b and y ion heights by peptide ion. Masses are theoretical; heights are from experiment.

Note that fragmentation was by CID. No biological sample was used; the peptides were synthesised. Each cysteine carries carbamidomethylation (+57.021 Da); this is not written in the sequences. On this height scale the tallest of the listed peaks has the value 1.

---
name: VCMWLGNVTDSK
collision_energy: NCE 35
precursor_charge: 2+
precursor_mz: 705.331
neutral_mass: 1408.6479
moz: [234.14, 260.11, 349.17, 391.15, 417.22, 450.22, 510.26, 549.29, 575.78, 577.23, 655.80, 663.33, 690.31, 720.35, 747.33, 833.44, 861.37, 960.44, 1019.52, 1061.49, 1150.56, 1176.52, 1263.55]
i: [0.06, 0.21, 0.07, 0.18, 0.02, 0.19, 0.03, 0.20, 0.46, 0.22, 0.23, 0.20, 0.56, 1.00, 0.07, 0.57, 0.04, 0.13, 0.55, 0.06, 0.71, 0.11, 0.16]
ann: ["y2", "b2", "y3", "b3", "y8^2+", "y4", "y9^2+", "y5", "y10^2+", "b4", "y11^2+", "y6", "b5", "y7", "b6", "y8", "b7", "b8", "y9", "b9", "y10", "b10", "b11"]

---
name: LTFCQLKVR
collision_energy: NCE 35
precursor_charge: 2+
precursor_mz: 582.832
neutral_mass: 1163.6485
moz: [175.12, 215.14, 258.19, 274.19, 322.22, 362.21, 402.28, 446.24, 475.77, 495.78, 515.37, 522.24, 526.29, 643.42, 650.30, 763.38, 803.46, 891.48, 950.52, 990.54, 1051.57]
i: [0.08, 0.05, 0.01, 0.13, 0.01, 0.01, 0.29, 0.01, 1.00, 0.02, 0.16, 0.09, 0.59, 0.19, 0.05, 0.05, 0.25, 0.04, 0.31, 0.13, 0.01]
ann: ["y1", "b2", "y4^2+", "y2", "y5^2+", "b3", "y3", "b7^2+", "y7^2+", "b8^2+", "y4", "b4", "y8^2+", "y5", "b5", "b6", "y6", "b7", "y7", "b8", "y8"]

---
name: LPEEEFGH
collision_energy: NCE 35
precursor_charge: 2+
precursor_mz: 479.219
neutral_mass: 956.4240
moz: [156.08, 211.14, 213.10, 340.19, 360.17, 422.68, 489.21, 598.27, 618.25, 747.29, 802.36, 844.35]
i: [0.02, 0.04, 0.03, 0.02, 0.04, 1.00, 0.02, 0.02, 0.04, 0.12, 0.01, 0.07]
ann: ["y1", "b2", "y2", "b3", "y3", "y7^2+", "y4", "b5", "y5", "y6", "b7", "y7"]

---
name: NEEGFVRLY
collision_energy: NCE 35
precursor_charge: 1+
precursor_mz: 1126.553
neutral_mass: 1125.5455
moz: [430.16, 451.27, 550.33, 577.23, 676.29, 697.40, 754.42, 832.39, 883.47, 945.48, 1012.51]
i: [0.01, 0.03, 0.02, 0.03, 0.03, 0.02, 1.00, 0.43, 0.85, 0.17, 0.04]
ann: ["b4", "y3", "y4", "b5", "b6", "y5", "y6", "b7", "y7", "b8", "y8"]

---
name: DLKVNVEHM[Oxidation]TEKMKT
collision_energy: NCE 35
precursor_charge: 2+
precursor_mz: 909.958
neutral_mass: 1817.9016
moz: [357.21, 379.20, 456.28, 507.30, 570.32, 636.34, 656.81, 669.39, 720.86, 731.86, 737.39, 786.38, 795.90, 798.44, 850.43, 852.44, 884.42, 935.49, 1021.48, 1082.53, 1150.52, 1183.58, 1249.59, 1312.62, 1363.63, 1440.72, 1462.70, 1571.76]
i: [0.01, 0.02, 0.07, 0.05, 0.04, 0.02, 0.01, 0.04, 0.08, 0.03, 0.04, 0.23, 0.08, 0.06, 1.00, 0.36, 0.06, 0.05, 0.09, 0.02, 0.07, 0.02, 0.04, 0.06, 0.08, 0.06, 0.03, 0.01]
ann: ["b3", "y3", "b4", "y4", "b5", "y5", "b11^2+", "b6", "b12^2+", "y12^2+", "y6", "b13^2+", "y13^2+", "b7", "b14^2+", "y14^2+", "y7", "b8", "y8", "b9", "y9", "b10", "y10", "b11", "y11", "b12", "y12", "b13"]